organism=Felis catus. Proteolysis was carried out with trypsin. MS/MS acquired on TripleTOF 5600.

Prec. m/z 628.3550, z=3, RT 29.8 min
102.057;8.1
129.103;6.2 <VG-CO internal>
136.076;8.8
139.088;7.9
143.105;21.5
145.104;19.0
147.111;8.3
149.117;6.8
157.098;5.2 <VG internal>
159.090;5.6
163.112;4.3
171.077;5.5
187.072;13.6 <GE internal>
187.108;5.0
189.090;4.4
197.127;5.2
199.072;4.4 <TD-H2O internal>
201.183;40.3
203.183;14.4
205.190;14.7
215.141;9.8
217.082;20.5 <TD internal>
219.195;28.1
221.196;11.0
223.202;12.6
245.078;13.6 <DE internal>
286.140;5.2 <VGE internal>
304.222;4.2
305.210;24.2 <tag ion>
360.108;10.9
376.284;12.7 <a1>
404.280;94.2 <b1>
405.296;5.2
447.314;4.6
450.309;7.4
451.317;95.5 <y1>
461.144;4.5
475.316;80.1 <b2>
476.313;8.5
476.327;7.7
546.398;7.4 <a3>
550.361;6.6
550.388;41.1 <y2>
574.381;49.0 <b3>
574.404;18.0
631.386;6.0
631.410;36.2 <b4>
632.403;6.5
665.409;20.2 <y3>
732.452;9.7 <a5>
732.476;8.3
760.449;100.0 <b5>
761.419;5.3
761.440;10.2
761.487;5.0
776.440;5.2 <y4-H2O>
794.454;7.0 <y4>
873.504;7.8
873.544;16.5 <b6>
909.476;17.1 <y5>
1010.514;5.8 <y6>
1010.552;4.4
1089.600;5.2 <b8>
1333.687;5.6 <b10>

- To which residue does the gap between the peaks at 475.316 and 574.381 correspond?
  Peak-to-peak difference 99.065; matches valine (V), residue mass 99.068.

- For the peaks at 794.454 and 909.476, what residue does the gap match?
  For a gap of 115.022, the match is aspartate (D), with residue mass 115.027.

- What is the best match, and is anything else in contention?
  (itraq8)-VAVGELTDEDVK(itraq8) (prob. 0.99)

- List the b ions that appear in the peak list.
  b1, b2, b3, b4, b5, b6, b8 and b10.

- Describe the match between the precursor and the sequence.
  The calculated m/z is 628.3576, so the error is -4.1 ppm.

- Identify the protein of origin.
  DNA replication licensing factor MCM2 (MCM2, A0ABI7WTH1), residues 477 to 488.